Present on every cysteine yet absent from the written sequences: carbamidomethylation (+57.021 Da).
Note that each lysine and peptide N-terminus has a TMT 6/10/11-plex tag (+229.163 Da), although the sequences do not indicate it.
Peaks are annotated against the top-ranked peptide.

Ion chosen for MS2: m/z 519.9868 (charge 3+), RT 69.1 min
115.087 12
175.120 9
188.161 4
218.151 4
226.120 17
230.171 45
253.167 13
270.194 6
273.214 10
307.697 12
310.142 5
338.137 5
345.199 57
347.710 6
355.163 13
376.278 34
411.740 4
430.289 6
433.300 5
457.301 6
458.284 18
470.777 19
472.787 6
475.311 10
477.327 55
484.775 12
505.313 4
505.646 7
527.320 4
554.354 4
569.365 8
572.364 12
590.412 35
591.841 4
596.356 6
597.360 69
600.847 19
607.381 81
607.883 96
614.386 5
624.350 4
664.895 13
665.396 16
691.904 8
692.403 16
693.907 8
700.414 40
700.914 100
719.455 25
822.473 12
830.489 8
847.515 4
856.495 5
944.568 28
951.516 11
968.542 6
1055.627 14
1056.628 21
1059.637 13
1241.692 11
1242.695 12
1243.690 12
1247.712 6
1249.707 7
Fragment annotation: y8++ isotope = 607.88; y8++ = 607.38; b3-NH3 = 597.36; b1 = 345.20; y2 = 477.33; tag ion = 230.17; y3 = 590.41; y1 = 376.28; y6 = 944.57; y4 = 719.46; b2 = 458.28; internal PQ = 226.12; internal PQE = 355.16; b3++ = 307.70; b6++ = 484.78; b5-NH3 = 822.47; b6-NH3 = 951.52; y5-NH3 = 830.49; b6 = 968.54; y6++ = 472.79; a2 = 430.29; b4-NH3++ = 347.71; internal LR = 270.19; b3 = 614.39; b8++ = 591.84; y5 = 847.52; b5-NH3++ = 411.74
Putative peptide: DLRPQELTK (confidence 99%)
Elemental formula: C63[13C]8H122N16[15N]2O20 | Error: +6.0 ppm | Share of listed intensity explained: 59% | Bond coverage: 8 of 8 | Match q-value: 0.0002 | Protein's organism: Desulfitobacterium hafniense

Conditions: The analysed material came from Desulfitobacterium hafniense DCB-2. Conditions of this sample: strain: DCB-2; material: cells; extract: OFF-Gel peptide fraction; fraction: 07. Enzyme: trypsin. Run on Orbitrap Fusion Lumos, fragmented with HCD.